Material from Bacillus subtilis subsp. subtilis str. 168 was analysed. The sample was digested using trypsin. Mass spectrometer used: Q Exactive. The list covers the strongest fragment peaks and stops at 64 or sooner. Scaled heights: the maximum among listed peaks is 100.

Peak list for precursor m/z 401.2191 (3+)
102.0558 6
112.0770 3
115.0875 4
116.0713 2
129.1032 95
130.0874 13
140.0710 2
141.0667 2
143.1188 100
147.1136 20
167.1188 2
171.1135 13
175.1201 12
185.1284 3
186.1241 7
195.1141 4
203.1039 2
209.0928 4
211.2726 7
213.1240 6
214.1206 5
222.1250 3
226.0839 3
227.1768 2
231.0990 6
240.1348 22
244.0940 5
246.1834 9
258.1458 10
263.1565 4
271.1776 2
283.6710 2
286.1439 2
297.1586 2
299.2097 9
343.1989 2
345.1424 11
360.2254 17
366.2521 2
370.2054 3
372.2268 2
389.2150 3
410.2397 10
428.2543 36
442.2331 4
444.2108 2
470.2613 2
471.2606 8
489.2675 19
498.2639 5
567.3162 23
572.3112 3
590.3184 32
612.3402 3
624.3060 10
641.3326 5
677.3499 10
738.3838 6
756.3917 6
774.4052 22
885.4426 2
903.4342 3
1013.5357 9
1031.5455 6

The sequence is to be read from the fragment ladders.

Precursor record: m/z 401.2191 | charge 3+ | neutral mass 1200.635 Da.

y ions: C-terminus first, starting mass water plus a proton (19.018):
y1 147.1136: +128.0958 = K
y2 246.1834: +99.0698 = V
y3 360.2254: +114.0420 = N
y4 489.2675: +129.0421 = E
y5 590.3184: +101.0509 = T
y6 677.3499: +87.0315 = S
y7 774.4052: +97.0553 = P
y9 1031.5455: +257.1403 = possibly E + K, or R + T
Delta mass, final y ion to intact peptide (MH+): 170.10 = possibly A + V, or G + L/I

b series, N-terminal residue first, counted from a proton (1.007):
b2 171.1135: +170.1062 = possibly A + V, or G + L/I
b3 299.2097: +128.0962 = K
b4 428.2543: +129.0446 = E
b6 612.3402: +184.0859 = possibly P + S

From these steps alone: <170.1062>KEPSTENVK.

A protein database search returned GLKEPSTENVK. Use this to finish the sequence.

GL weighs 170.106, for the gap of 170.1062.
The peptide's calculated mass is 1200.635 Da.

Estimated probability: 99%
Identified fragments:
102.06 Imm-E
129.10 y(1)-H2O
130.09 y(1)-NH3
143.12 a(2)
147.11 y(1)
171.11 b(2)
186.12 int NV-CO
203.10 int TE-CO
214.12 int NV
226.08 int EN-H2O
231.10 int TE
240.13 int KE-H2O
244.09 int EN
246.18 y(2)
258.15 int KE
263.16 b(5)++
286.14 int PST
299.21 b(3)
343.20 y(3)-NH3
345.14 int TEN
360.23 y(3)
410.24 b(4)-H2O
428.25 b(4)
442.23 int KEPS
444.21 int TENV
471.26 y(4)-H2O
489.27 y(4)
572.31 y(5)-H2O
590.32 y(5)
612.34 b(6)
677.35 y(6)
756.39 y(7)-H2O
774.41 y(7)
885.44 y(8)-H2O
1013.54 y(9)-H2O
1031.55 y(9)